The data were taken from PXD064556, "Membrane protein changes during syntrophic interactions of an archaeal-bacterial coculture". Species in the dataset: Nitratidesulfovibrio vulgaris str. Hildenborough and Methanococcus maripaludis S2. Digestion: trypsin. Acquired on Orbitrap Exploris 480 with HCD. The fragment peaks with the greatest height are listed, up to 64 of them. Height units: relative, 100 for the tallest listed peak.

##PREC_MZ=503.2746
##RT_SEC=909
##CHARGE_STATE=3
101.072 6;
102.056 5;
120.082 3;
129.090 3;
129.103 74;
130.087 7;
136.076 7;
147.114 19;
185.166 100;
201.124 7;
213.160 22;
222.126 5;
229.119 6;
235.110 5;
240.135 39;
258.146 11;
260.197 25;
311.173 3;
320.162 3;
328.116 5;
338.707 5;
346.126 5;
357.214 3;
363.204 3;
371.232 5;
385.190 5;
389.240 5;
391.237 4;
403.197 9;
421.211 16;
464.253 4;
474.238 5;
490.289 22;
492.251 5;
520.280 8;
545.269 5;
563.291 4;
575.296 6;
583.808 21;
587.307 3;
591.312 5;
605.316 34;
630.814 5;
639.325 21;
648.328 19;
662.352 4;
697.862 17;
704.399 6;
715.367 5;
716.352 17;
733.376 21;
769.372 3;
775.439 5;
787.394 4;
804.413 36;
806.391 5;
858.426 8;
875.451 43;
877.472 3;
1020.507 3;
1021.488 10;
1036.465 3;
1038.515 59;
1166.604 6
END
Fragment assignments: y1 = 147.114, y2 = 260.197, y3 = 389.240, y4 = 490.289, y5 = 605.316, y6 = 733.376, y7 = 804.413, y8 = 875.451, y9 = 1038.515, y10 = 1166.604, y10^2 = 583.808, y11^2 = 648.328, y12^2 = 697.862, b2 = 213.160, b6 = 704.399, b7 = 775.439, y1-H2O = 129.103, y1-NH3 = 130.087, y3-H2O = 371.232, y5-H2O = 587.307, y6-H2O = 715.367, y6-NH3 = 716.352, y7-NH3 = 787.394, y8-NH3 = 858.426, y9-H2O = 1020.507, y9-NH3 = 1021.488, y10-NH3^2 = 575.296, y11-H2O^2 = 639.325, a2 = 185.166, internal VE-CO = 201.124, internal VE = 229.119, internal YA = 235.110, internal EK-H2O = 240.135, internal EK = 258.146, internal DTE-H2O = 328.116, internal DTE = 346.126, internal VEK = 357.214, internal KYA = 363.204, internal EKY-H2O = 403.197, internal EKY = 421.211, internal VEKY = 520.280, imm. Q = 101.072, imm. E = 102.056, imm. Y = 136.076
Top hit: LVEKYAAQDTELK
Reliability: almost certain, 99%
Mods: none
Calculated mass: 1506.7930 Da
Error: +6.0 ppm
Share of listed intensity explained: 90%
Protein: DUF465 domain-containing protein (DVU_1375, Q72CA8)
Position in protein: 8-20
Neutral mass: 1506.802 Da